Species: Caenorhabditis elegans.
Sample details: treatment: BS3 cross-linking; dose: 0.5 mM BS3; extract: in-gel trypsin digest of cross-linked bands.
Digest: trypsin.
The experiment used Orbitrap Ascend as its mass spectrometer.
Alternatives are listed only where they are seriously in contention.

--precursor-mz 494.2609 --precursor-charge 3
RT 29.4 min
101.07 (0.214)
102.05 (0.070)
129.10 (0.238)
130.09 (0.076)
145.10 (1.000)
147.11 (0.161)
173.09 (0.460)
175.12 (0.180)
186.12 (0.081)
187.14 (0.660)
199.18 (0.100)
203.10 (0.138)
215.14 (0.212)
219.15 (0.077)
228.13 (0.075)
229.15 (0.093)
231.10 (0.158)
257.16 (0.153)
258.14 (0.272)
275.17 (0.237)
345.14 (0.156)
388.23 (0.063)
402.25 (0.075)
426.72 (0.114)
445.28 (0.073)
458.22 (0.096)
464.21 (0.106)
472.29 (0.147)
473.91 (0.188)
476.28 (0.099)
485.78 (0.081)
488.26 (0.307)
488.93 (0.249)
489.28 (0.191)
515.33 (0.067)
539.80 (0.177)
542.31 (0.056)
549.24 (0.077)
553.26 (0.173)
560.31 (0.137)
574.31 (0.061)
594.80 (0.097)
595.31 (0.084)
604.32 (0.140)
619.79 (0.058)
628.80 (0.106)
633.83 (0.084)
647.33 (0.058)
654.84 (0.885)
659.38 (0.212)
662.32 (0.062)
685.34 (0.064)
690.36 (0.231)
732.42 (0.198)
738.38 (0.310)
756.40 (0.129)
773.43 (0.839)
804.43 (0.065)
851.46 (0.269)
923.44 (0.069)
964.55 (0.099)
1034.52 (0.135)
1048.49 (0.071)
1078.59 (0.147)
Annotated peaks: 147.11 -> y1 +K, 275.17 -> y2 +Q, 553.26 -> y4 +YD, 738.38 -> y5 +K[Carbamidomethyl], 851.46 -> y6 +I, 964.55 -> y7 +L, 1078.59 -> y8 +N, 539.80 -> y8(2+), 604.32 -> y9(2+) +E, 654.84 -> y10(2+) +T, 690.36 -> y11(2+) +A, 173.09 -> b2 +TA, 129.10 -> y1-H2O, 130.09 -> y1-NH3, 257.16 -> y2-H2O, 258.14 -> y2-NH3, 595.31 -> y9-H2O(2+), 594.80 -> b10-H2O(2+), 145.10 -> a2, 488.26 -> precursor-H2O(3+), 203.10 -> internal TE-CO, 228.13 -> internal NL, 231.10 -> internal TE, 345.14 -> internal TEN, 458.22 -> internal TENL, 464.21 -> internal K[Carbamidomethyl]YD, 101.07 -> immonium Q, 102.05 -> immonium E
Match: TATENLIK[Carbamidomethyl]YDQK
How sure: probable
Competing matches: nothing close
Calculated monoisotopic mass: 1479.7569 Da
Mass error: +2.7 ppm
Bonds covered: 10 of 11
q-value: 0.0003
Source protein: Chromosome condensation protein dpy-27 (dpy-27, P48996)
Location: 468-479
Measured neutral mass: 1479.761 Da
Order not fixed by the main ion series: Y9-D10